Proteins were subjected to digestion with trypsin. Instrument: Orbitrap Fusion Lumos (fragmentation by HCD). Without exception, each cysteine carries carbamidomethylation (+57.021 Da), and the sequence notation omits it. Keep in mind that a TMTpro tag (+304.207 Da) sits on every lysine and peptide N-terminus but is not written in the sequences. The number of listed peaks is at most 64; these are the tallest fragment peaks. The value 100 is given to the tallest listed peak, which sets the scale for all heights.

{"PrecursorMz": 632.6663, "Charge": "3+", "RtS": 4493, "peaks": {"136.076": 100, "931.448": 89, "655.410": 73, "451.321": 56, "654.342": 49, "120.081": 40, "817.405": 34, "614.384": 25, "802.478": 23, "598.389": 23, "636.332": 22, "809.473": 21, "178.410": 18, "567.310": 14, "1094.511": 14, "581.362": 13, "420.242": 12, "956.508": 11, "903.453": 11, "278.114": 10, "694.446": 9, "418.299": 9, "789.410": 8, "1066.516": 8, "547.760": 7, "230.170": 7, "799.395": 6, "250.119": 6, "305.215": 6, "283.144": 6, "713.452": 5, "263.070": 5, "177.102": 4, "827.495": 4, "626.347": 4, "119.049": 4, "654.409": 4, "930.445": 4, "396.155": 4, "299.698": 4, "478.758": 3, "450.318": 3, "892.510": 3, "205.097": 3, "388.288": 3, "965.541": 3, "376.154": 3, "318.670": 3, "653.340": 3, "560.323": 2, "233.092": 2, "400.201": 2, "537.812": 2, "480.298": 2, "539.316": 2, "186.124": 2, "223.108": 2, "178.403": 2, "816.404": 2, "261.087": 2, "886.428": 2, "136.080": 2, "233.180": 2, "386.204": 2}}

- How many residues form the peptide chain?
  Residues: 10.

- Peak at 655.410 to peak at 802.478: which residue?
  Measured gap 147.068 versus residue mass 147.068: a match to phenylalanine (F).

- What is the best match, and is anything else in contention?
  DFSYNYFGFK
Probability correct: 0.99

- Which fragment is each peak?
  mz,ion
120.081,imm. F
136.076,imm. Y
177.102,FG-CO internal
205.097,FG internal
250.119,YN-CO internal
278.114,YN internal
299.698,y2 2+
305.215,tag ion
420.242,b1
451.321,y1
539.316,a2
567.310,b2
581.362,y2-NH3
598.389,y2
626.347,a3
636.332,b3-H2O
654.342,b3
655.410,y3
789.410,a4
799.395,b4-H2O
802.478,y4
817.405,b4
903.453,a5
931.448,b5
965.541,y5
1066.516,a6
1094.511,b6

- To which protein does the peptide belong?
  Ribonucleoside-diphosphate reductase large subunit (RRM1, P23921), residues 140 to 149.